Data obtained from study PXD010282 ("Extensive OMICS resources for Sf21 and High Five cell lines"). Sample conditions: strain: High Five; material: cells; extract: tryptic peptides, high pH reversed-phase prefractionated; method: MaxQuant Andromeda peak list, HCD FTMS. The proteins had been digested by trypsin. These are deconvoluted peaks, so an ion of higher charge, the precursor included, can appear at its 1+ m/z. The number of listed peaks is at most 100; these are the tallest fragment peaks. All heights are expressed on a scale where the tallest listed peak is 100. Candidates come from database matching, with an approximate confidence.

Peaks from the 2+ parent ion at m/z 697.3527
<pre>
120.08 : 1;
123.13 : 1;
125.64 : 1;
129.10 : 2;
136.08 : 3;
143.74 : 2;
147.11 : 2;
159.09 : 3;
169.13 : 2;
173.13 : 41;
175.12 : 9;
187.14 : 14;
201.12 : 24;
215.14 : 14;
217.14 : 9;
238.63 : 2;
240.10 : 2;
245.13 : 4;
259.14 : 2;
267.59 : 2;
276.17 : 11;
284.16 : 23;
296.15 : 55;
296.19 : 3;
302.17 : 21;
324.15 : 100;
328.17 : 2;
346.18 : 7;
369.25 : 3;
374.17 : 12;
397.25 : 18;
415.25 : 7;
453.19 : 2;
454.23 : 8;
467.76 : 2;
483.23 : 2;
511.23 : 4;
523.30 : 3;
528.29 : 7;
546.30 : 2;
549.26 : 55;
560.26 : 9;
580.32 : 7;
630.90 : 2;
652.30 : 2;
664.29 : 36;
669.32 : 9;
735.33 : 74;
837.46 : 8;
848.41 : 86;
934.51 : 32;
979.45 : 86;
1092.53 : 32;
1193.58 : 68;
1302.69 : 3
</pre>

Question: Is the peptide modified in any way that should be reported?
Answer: The answer is no.

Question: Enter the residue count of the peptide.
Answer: It has 13 residues.

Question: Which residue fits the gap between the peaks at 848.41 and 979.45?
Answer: The peaks are 131.04 apart, matching methionine (M) with residue mass 131.04.

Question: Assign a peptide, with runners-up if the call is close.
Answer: TVTLMLADGSETR
Certainty: 99%

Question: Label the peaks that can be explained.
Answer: 173.13: a2; 175.12: y1; 187.14: internal TL-CO; 201.12: b2; 215.14: internal TL; 217.14: internal LM-CO; 245.13: internal LM; 259.14: y2-NH3; 276.17: y2; 284.16: b3-H2O; 302.17: b3; 328.17: internal TLM-H2O; 346.18: internal TLM; 397.25: b4-H2O; 415.25: b4; 528.29: b5-H2O; 546.30: b5; 549.26: y5; 664.29: y6; 735.33: y7; 848.41: y8; 979.45: y9; 1092.53: y10; 1193.58: y11

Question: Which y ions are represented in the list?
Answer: y1, y2, y5, y6, y7, y8, y9, y10 and y11.

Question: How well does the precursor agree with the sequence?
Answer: The m/z should be 697.3532 in theory, so the error is -0.7 ppm.

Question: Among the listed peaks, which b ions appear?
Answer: b2, b3, b4 and b5.